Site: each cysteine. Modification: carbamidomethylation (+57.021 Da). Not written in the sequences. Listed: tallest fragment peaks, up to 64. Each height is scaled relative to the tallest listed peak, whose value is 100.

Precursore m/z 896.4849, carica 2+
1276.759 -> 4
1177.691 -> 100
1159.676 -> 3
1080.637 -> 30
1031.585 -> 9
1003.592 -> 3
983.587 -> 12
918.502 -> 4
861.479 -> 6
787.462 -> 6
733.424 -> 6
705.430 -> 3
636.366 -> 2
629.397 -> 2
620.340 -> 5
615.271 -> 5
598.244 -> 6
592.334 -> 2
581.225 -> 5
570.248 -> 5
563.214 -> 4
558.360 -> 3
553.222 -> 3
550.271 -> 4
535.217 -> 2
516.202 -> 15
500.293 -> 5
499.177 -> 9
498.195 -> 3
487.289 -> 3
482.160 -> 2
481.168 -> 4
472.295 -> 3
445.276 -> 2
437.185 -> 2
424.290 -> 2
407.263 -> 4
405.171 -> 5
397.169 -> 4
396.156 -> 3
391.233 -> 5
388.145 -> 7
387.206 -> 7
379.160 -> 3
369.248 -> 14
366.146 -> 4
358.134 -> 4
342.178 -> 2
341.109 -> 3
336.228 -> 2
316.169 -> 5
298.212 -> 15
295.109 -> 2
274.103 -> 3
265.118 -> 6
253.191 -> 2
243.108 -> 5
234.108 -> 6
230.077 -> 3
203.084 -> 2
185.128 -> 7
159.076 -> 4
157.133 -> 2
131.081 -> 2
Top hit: SADNQVPPPVSAALQGIK
Confidence: 99%
Lower-ranked matches: nothing close
Formula: C78H130N22O26
Precursor mass error: +1.4 ppm
Precursor neutral mass: 1790.955 Da
Explained peaks: a2 = 131.081, internal-AL-CO = 157.133, b2 = 159.076, internal-AL = 185.128, internal-DN = 230.077, internal-NQ = 243.108, b3 = 274.103, internal-NQV = 342.178, internal-DNQ = 358.134, b4 = 388.145, internal-VPPP = 391.233, y4 = 445.276, b5-H2O = 498.195, b5-NH3 = 499.177, b5 = 516.202, y5 = 558.360, b6-NH3 = 598.244, b6 = 615.271, y6 = 629.397, y8 = 787.462, y10 = 983.587, y11 = 1080.637, y12-H2O = 1159.676, y12 = 1177.691, y13 = 1276.759

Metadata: The enzyme used for digestion was trypsin. Instrument of acquisition: Orbitrap Fusion Lumos.